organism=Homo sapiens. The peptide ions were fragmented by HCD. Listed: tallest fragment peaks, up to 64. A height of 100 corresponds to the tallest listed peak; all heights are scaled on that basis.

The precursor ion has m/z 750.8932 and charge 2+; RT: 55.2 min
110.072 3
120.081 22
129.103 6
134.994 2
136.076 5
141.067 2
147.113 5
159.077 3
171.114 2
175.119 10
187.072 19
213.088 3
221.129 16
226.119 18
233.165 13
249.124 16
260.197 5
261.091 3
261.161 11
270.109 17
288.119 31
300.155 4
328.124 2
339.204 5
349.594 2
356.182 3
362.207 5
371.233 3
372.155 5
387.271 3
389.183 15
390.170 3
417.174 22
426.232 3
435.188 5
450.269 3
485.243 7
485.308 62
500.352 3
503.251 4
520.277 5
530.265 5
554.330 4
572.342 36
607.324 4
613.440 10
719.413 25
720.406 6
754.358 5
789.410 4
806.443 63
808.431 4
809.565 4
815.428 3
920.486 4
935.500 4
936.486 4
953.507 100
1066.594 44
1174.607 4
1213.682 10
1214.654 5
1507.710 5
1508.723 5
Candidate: GETFLFSFSPQLK, 99%
Modified residues: none
Monoisotopic mass: 1499.7660 Da
Error: +3.9 ppm
Cleavages seen: 10 of 12
Source protein: TLD domain-containing protein 2 (TLDC2, A0PJX2)
Species: Homo sapiens
Precursor neutral mass: 1499.772 Da
Order not fixed by the main ion series: G1-E2, P10-Q11
Annotated peaks: y1 at 147.113; y2 at 260.197; y4 at 485.308; y5 at 572.342; y6 at 719.413; y7 at 806.443; y8 at 953.507; y9 at 1066.594; b2 at 187.072; b3 at 288.119; b4 at 435.188; y1-18 at 129.103; y3-17 at 371.233; y5-18 at 554.330; y7-17 at 789.410; y8-18 at 935.500; y8-17 at 936.486; b3-18 at 270.109; b4-18 at 417.174; b5-18 at 530.265; a2 at 159.077; int TF-28 at 221.129; int PQ at 226.119; int FL-28 at 233.165; int TF at 249.124; int FL at 261.161; int PQL at 339.204; int TFL at 362.207; imm. F at 120.081